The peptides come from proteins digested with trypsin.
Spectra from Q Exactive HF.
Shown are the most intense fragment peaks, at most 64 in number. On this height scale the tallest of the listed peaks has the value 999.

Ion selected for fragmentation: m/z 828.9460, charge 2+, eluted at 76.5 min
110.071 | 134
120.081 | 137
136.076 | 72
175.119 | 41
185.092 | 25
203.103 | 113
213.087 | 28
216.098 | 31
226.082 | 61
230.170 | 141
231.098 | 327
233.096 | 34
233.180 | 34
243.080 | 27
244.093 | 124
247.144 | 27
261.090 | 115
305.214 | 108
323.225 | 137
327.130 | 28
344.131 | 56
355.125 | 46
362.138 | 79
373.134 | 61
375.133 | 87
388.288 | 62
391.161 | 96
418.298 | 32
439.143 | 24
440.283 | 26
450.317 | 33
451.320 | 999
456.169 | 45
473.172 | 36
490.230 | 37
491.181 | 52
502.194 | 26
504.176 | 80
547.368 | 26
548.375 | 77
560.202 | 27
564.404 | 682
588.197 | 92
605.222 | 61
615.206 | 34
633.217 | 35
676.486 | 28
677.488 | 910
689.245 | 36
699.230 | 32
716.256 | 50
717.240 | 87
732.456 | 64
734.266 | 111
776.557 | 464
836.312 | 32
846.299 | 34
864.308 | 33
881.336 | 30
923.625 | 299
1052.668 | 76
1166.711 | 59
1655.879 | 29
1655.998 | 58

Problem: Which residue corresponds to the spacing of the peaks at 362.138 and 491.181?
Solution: The step is 129.043; glutamate (E) has residue mass 129.043 and matches it.

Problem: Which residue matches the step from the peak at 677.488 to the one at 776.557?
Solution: Subtraction gives 99.069, which matches the residue mass of valine (V) (99.068).

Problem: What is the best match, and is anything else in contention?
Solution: TEMENEFVLIK[TMTpro] (very high, 99%)

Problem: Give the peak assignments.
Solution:
120.081  imm F
203.103  a2
213.087  b2-H2O
216.098  internal EN-CO
226.082  internal EN-H2O
231.098  b2
233.096  internal EM-CO
243.080  internal EM-H2O
244.093  internal EN
247.144  internal FV
261.090  internal EM
305.214  whole tag
344.131  b3-H2O
355.125  internal ENE-H2O
362.138  b3
373.134  internal ENE
375.133  internal MEN
391.161  internal NEF
451.320  y1
473.172  b4-H2O
490.230  internal NEFV
491.181  b4
504.176  internal EMEN
564.404  y2
588.197  b5-NH3
605.222  b5
677.488  y3
716.256  b6-H2O
717.240  b6-NH3
734.266  b6
776.557  y4
864.308  b7-NH3
881.336  b7
923.625  y5
1052.668  y6
1166.711  y7

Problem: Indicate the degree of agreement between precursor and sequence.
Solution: Calculated m/z: 828.9455; error: +0.6 ppm.

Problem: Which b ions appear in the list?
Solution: b2, b3, b4, b5, b6 and b7.

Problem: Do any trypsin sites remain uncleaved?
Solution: None present.

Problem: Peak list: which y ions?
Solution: y1, y2, y3, y4, y5, y6 and y7.